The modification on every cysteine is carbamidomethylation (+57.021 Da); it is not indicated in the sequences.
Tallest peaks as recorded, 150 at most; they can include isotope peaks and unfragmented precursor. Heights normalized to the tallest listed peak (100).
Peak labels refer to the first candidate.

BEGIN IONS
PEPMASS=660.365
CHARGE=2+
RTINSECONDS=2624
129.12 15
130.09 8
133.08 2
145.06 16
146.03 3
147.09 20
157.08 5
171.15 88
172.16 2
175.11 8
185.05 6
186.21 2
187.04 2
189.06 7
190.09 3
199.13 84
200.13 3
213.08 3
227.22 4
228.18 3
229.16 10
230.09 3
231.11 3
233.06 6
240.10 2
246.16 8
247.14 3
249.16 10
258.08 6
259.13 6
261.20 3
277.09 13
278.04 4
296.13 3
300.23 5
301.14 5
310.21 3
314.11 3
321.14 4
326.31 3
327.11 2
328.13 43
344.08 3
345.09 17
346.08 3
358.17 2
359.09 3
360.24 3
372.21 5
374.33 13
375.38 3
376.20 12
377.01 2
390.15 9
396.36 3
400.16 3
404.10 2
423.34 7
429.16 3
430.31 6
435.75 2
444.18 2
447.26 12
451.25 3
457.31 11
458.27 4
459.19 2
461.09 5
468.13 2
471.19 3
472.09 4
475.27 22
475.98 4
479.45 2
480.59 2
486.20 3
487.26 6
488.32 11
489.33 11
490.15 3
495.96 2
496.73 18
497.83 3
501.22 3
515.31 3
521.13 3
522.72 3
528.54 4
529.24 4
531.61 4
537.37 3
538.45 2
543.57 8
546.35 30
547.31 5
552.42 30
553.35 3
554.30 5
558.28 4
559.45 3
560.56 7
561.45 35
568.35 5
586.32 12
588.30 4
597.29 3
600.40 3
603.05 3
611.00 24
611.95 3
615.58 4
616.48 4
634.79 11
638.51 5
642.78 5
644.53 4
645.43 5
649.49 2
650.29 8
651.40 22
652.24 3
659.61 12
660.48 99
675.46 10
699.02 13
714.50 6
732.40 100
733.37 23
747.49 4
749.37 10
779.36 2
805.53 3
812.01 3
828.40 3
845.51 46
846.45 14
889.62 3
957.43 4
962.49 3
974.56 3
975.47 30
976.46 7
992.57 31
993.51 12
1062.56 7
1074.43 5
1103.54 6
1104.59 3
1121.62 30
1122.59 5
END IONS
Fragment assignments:
mz,ion
732.40,y7
171.15,a2
199.13,b2
845.51,y8
328.13,b3
561.45,y10^2
992.57,y9
546.35,y5
975.47,y9-NH3
552.42,y10-H2O^2
1121.62,y10
611.00,y11^2
733.37,y7 M+1
651.40,parent-H2O^2
475.27,b4
147.09,y1
496.73,y9^2
129.12,y1-H2O
846.45,y8 M+1
374.33,y3
447.26,a4
993.51,y9 M+1
489.33,y4
457.31,b4-H2O
229.16,y2-NH3
675.46,y6
246.16,y2
976.46,y9-NH3 M+1
300.23,a3
1122.59,y10 M+1
547.31,y5 M+1
645.43,b6
588.30,b5
458.27,b4-H2O M+1
490.15,y4 M+1
310.21,b3-H2O
974.56,y9-H2O
375.38,y3 M+1
Plausible peptides:
1. VVEFIGEGDKVK (confidence 0.99)
Calculated monoisotopic mass: 1318.7133 Da | Intensity explained: 57% | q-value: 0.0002 | Source protein: Translation initiation factor IF-3 (infC, A0ABU5LLT8) | Order taken from the database: none

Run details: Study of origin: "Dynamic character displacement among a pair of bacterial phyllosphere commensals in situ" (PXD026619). The study's record names Rhizobium sp. Leaf68 and Sphingomonas sp. Leaf257. Enzyme used for proteolysis: trypsin. Instrument: Orbitrap Fusion; fragmentation: HCD. Expect fragment mass errors of up to 0.5 m/z.